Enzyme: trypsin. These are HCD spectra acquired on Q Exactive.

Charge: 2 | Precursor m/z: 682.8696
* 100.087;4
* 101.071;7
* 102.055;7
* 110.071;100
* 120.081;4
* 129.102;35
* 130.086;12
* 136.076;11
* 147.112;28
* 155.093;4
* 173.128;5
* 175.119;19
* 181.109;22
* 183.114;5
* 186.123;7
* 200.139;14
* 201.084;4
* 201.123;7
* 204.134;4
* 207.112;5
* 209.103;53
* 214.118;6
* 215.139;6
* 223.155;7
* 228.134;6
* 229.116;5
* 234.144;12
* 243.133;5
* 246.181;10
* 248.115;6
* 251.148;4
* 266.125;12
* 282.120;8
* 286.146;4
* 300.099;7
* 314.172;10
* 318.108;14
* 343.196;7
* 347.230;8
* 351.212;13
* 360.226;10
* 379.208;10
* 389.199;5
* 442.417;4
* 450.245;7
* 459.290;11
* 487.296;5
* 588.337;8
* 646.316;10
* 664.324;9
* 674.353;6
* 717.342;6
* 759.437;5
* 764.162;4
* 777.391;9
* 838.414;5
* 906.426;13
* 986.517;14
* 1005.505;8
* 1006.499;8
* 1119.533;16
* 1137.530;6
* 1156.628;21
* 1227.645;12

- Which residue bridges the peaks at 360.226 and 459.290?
  Gap of 99.064 observed, consistent with residue mass 99.068 for valine (V).

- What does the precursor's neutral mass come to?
  1363.725 Da, calculated as (m/z − 1.00728) × 2.

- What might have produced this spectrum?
  HAGIANNVEVNVK
Conf.: 0.99

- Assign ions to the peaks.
  147.11 = y1, 246.18 = y2, 360.23 = y3, 459.29 = y4, 588.34 = y5, 986.52 = y9, 1156.63 = y11, 1227.65 = y12, 209.10 = b2, 266.13 = b3, 379.21 = b4, 450.25 = b5, 777.39 = b8, 389.20 = b8 2+, 906.43 = b9, 1005.51 = b10, 1119.53 = b11, 129.10 = y1-H2O, 130.09 = y1-NH3, 343.20 = y3-NH3, 248.12 = b3-H2O, 181.11 = a2, 351.21 = a4, 674.35 = prec-NH3 2+, 186.12 = internal NV-CO, 201.12 = internal VE-CO, 214.12 = internal NV, 229.12 = internal VE, 102.06 = immonium E, 110.07 = immonium H

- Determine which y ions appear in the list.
  y1, y2, y3, y4, y5, y9, y11 and y12.